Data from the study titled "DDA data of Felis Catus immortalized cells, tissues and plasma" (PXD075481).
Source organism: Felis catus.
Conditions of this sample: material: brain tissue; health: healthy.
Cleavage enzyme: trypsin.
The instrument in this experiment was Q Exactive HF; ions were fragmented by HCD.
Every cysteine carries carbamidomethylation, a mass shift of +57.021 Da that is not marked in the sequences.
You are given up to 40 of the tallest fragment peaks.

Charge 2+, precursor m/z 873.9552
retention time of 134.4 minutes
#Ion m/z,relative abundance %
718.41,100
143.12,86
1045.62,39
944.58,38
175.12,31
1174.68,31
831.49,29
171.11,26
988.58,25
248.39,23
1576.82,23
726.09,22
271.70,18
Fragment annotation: 175.12 is y1+ +R, 718.41 is y6+, 831.49 is y7+ +I, 944.58 is y8+ +L, 1045.62 is y9+ +T, 1174.68 is y10+ +E, 1576.82 is y14+, 171.11 is b2+ +GI, 143.12 is a2+
Hits: {"GIGTDEETLISILTER": "very likely"}
Modified residues: none | Calculated mass: 1745.9047 Da | Error: -5.1 ppm | Intensity explained: 82% | Backbone bonds with an ion: 7 of 15